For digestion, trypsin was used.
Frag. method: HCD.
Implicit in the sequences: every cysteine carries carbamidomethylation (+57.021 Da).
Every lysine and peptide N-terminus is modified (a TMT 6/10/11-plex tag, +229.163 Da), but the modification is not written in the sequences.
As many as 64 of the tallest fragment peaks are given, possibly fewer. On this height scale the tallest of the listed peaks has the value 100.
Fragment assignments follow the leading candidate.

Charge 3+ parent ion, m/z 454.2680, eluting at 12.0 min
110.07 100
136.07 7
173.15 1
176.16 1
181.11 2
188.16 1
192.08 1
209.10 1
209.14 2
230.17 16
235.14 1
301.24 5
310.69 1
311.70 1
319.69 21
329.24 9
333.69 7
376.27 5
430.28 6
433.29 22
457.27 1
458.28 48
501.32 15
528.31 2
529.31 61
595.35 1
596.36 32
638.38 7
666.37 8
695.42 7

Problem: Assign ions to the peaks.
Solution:
| m/z | ion |
|---|---|
| 376.27 | y1 +K |
| 433.29 | y2 +G |
| 596.36 | y3 +Y |
| 695.42 | y4 +V |
| 329.24 | b1 +V |
| 458.28 | b2 +E |
| 529.31 | b3 +A |
| 666.37 | b4 +H |
| 333.69 | b4^2+ |
| 301.24 | a1 |
| 430.28 | a2 |
| 501.32 | a3 |
| 638.38 | a4 |
| 181.11 | int. AH-CO |
| 209.10 | int. AH |
| 110.07 | immonium H |
| 136.07 | immonium Y |
| 230.17 | cleaved tag |

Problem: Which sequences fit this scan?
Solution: VEAHVYGK [99%]

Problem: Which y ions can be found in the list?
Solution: y1, y2, y3 and y4.

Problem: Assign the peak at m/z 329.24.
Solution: The identity of the m/z 329.24 peak is b1: the first residue (V), charge 1+.

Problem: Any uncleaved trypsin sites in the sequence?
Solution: Missed cleavages: none.

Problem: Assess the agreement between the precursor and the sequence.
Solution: That is an error of -6.9 ppm, since the calculated m/z is 454.2712.